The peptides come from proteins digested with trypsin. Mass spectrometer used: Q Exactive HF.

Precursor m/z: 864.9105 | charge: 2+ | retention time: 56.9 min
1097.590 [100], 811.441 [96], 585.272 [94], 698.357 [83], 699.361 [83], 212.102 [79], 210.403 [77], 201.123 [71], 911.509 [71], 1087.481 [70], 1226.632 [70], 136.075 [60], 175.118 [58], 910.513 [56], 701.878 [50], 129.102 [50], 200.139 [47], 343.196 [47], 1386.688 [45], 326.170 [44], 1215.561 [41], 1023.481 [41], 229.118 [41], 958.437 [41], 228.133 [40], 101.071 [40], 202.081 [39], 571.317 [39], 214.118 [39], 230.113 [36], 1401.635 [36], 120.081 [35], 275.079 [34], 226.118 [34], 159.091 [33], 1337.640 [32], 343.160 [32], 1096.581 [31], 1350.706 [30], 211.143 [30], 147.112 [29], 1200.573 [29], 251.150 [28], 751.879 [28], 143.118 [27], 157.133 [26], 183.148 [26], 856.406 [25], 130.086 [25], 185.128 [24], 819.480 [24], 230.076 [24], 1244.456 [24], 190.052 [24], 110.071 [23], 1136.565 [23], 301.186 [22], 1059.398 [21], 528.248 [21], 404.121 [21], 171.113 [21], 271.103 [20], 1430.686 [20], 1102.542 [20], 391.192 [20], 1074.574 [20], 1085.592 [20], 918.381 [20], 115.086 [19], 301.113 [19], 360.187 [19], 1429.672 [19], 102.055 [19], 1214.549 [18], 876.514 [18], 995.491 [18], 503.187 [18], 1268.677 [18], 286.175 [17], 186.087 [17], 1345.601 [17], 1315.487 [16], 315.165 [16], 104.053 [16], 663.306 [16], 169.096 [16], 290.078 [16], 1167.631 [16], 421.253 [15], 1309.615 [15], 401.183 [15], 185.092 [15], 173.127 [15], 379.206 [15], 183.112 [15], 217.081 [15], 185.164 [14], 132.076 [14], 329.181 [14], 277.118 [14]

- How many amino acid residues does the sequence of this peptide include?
  The peptide has 14 residues.

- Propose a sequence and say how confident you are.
  DLDC[+57.0215]EWVILGHSER (good)

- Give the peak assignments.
    175.118 y1 +R
  391.192 y3 +SE
  528.248 y4 +H
  585.272 y5 +G
  698.357 y6 +L
  811.441 y7 +I
  910.513 y8 +V
  1096.581 y9 +W
  229.118 b2 +DL
  201.123 a2
  421.253 internal ILGH
  102.055 immonium E
  110.071 immonium H
  159.091 immonium W

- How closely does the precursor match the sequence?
  Calculation gives m/z 864.9041, hence an error of +7.4 ppm.

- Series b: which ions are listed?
  b2.